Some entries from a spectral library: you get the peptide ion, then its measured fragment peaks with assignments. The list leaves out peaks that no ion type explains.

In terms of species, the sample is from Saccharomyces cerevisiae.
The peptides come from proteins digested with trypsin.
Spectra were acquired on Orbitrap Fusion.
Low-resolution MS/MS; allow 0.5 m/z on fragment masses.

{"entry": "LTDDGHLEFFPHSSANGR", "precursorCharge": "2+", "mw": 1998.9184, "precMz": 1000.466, "data": [[504.4,5,"y5+"],[591.3,16,"y6+"],[639.4,16,"b6+"],[640.2,7,"b6+ isotope"],[750.0,10,"y13++"],[752.4,29,"b7+"],[753.3,9,"b7+ isotope"],[778.6,28,"y14++"],[825.4,100,"y8+"],[826.4,31,"y8+ isotope"],[836.1,17,"y15++"],[881.5,21,"b8+"],[972.6,47,"y9+"],[973.6,18,"y9+ isotope"],[1028.6,20,"b9+"],[1029.6,5,"b9+ isotope"],[1119.6,20,"y10+"],[1120.7,6,"y10+ isotope"],[1147.6,5,"a10+"],[1157.6,12,"b10-H2O+"],[1175.6,49,"b10+"],[1176.6,10,"b10+ isotope"],[1231.5,5,"y11-NH3+"],[1248.6,24,"y11+"],[1249.7,17,"y11+ isotope"],[1361.8,12,"y12+"],[1362.9,7,"y12+ isotope"],[1409.8,4,"b12+"],[1410.7,3,"b12+ isotope"],[1496.8,9,"b13+"]]}
Estimated confidence: secure, 99%